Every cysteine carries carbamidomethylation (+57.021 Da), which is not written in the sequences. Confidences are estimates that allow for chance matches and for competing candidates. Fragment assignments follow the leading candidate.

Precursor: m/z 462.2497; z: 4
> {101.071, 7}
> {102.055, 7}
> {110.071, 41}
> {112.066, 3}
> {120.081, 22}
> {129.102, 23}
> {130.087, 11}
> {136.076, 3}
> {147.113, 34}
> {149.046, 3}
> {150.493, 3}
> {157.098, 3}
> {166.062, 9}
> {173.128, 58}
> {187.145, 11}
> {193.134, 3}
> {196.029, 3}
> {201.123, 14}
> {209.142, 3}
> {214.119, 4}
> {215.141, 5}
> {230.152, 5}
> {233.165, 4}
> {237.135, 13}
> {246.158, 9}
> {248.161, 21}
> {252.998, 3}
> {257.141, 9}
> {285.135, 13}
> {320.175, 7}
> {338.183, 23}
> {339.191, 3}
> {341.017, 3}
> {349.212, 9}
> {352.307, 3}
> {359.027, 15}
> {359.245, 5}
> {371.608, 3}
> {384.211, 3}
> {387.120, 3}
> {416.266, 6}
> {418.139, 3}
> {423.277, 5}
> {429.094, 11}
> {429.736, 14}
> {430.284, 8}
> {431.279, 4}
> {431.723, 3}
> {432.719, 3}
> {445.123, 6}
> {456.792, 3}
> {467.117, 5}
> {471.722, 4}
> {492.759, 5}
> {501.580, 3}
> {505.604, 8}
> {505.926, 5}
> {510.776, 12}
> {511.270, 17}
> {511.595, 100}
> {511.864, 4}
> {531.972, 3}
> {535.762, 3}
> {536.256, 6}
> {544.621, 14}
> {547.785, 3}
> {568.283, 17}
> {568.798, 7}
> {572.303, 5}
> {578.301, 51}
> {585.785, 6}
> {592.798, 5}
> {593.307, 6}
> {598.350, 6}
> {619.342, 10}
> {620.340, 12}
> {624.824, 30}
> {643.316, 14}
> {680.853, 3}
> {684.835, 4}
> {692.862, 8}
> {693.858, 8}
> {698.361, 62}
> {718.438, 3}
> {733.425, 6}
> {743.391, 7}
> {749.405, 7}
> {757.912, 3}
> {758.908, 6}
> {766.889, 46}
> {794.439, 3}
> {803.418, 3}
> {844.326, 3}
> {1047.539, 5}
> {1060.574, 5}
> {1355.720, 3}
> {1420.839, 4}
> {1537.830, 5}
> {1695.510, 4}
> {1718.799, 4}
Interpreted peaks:
102.055,imm E
110.071,imm H
120.081,imm F
129.102,y1-H2O
130.087,y1-NH3
147.113,y1
173.128,TV-CO internal
187.145,a2
201.123,TV internal
209.142,VH-CO internal
215.141,b2
230.152,y2-H2O
237.135,VH internal
248.161,y2
257.141,HF-CO internal
285.135,HF internal
338.183,y6-NH3 2+
349.212,y3
432.719,y8 2+
510.776,y9 2+
511.595,y13 3+
544.621,y14 3+
568.283,y10 2+
568.798,b10-H2O 2+
578.301,y15 3+
624.824,y11 2+
698.361,y12 2+
749.405,y7
766.889,y13 2+
Proposed sequence: ITVHFIN(deam)RDGETLTTK (firm, 99%)
PTMs: deamidation on N7; Molecular formula: C81H132N22O27; Intensity explained: 64%; Protein match: Adrenodoxin, mitochondrial (FDX1, P10109); Protein positions: 67-82; Protein's organism: Homo sapiens; Observed mass: 1844.970 Da

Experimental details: The biological material was derived from Homo sapiens. Peptides were produced with trypsin as the protease. Fragmented using HCD.